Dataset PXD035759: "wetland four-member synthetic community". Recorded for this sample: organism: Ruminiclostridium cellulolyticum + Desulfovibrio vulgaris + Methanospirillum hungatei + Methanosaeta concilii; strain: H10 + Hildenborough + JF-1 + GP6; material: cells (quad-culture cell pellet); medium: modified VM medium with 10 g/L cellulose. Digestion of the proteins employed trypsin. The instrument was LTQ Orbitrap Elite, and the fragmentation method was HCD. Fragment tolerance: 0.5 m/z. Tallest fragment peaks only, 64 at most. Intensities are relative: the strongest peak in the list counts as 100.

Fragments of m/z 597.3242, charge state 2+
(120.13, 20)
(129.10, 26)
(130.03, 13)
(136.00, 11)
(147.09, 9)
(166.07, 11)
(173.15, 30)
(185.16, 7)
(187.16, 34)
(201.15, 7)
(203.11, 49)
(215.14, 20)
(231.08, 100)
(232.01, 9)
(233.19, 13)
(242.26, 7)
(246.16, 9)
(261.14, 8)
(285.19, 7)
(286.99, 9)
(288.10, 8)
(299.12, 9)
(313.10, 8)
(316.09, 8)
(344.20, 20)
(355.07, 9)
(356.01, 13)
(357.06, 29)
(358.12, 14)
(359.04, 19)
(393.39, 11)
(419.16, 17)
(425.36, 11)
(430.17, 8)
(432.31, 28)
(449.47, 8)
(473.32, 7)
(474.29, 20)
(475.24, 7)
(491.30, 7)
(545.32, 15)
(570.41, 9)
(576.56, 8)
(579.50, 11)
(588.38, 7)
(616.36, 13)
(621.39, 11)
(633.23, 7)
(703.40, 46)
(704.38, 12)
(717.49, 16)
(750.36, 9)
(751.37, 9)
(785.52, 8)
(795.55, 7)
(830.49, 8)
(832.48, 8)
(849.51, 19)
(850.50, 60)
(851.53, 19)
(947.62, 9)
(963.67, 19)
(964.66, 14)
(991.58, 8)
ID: TEIFSAIKGLD
P(correct): 0.99
PTMs: none
Chemical formula: C54H88N12O18
Calculated mass: 1192.6340 Da
Precursor error: -0.1 ppm
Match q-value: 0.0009
From protein: Major tropism determinant N-terminal domain-containing protein (Ccel_1095, B8HZV4)
Protein's organism: Ruminiclostridium cellulolyticum
Precursor neutral mass: 1192.634 Da
Order taken from the database: T1-E2, K8-G9, L10-D11
Explained peaks: 432.31 [y4], 545.32 [y5], 616.36 [y6], 703.40 [y7], 850.50 [y8], 963.67 [y9], 231.08 [b2], 344.20 [b3], 491.30 [b4], 947.62 [b9], 832.48 [y8-H2O], 203.11 [a2], 316.09 [a3], 588.38 [parent-H2O²⁺], 120.13 [Imm-F], 704.38 [y7+i], 851.53 [y8+i], 964.66 [y9+i]